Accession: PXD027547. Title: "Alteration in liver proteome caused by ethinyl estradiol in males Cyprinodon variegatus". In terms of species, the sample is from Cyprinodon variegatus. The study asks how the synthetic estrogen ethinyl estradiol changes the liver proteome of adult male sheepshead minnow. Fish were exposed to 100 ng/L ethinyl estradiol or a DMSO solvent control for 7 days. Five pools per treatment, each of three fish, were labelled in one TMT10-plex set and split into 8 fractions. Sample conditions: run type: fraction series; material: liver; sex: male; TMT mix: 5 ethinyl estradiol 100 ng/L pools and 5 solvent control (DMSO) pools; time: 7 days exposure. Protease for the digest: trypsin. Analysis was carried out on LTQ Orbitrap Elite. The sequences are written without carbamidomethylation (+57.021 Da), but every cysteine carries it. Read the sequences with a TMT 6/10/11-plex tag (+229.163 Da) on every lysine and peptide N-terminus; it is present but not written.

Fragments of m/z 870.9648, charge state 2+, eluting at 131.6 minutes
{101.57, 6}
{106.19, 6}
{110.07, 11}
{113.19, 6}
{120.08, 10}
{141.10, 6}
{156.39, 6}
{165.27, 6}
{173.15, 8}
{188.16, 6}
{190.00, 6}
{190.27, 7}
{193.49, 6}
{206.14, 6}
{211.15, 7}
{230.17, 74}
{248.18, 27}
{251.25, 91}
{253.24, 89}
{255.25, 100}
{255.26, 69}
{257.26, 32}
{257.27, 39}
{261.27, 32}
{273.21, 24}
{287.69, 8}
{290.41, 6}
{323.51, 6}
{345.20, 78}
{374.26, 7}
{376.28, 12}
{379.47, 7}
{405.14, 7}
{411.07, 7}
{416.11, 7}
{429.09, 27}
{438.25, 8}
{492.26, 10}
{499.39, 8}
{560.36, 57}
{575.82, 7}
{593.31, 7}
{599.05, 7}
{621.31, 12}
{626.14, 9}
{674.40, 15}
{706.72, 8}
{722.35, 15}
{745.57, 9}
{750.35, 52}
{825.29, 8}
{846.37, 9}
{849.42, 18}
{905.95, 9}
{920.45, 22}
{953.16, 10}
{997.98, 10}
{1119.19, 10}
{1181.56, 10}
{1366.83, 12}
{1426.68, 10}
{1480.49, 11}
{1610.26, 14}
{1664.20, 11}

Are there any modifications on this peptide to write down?
Yes. Present: deamidation on N1.

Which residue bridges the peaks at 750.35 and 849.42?
Subtraction gives 99.07, which matches the residue mass of valine (V) (99.07).

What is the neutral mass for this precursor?
It is 1739.915 Da, since (m/z − 1.00728) × 2 gives that value.

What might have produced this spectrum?
N[Deamidated]FEEVAFNPSK, probability 99%

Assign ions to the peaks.
b_1+ 345.20, cleaved tag 230.17, y_3+ 560.36, b_4+ 750.35, b_6+ 920.45, b_5+ 849.42, a_4+ 722.35, y_4+ 674.40, b_3+ 621.31, y_1+ 376.28, imm. F 120.08, b_2+ 492.26, b_8+ 1181.56, y_6-NH3++ 438.25, a_3+ 593.31

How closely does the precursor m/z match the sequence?
m/z calculated: 870.9641. Resulting error: +0.8 ppm.

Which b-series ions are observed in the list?
b1, b2, b3, b4, b5, b6 and b8.

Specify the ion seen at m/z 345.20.
The peak at m/z 345.20 comes from b_1+, that is, the first residue (N), charge 1+.